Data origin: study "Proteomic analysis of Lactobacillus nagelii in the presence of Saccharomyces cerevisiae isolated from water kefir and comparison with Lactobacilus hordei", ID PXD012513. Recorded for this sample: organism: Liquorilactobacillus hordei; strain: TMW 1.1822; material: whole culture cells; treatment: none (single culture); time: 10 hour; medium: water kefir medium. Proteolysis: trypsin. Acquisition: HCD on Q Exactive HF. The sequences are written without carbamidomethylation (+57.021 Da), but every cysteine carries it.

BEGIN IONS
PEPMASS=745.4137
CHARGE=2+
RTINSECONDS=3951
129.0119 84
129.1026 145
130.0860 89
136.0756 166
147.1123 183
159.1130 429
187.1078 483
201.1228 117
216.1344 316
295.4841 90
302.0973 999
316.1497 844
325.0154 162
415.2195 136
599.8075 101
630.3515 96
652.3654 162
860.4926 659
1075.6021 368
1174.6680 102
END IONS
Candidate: SVEVSKPEFQVLK
ID confidence: 0.90
Alternative assignments: none found
Mods: none
Formula: C68H112N16O21
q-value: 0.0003
Precursor neutral mass: 1488.813 Da
Order not fixed by the main ion series: S1-V2, S5-K6, P7-L12
Labelled peaks: 316.1497 b3, 860.4926 y7, 187.1078 b2, 159.1130 a2, 1075.6021 y9, 216.1344 int(SK), 147.1123 y1, 652.3654 y11 2+, 129.1026 y1-H2O, 415.2195 b4, 1174.6680 y10, 630.3515 b6, 130.0860 y1-NH3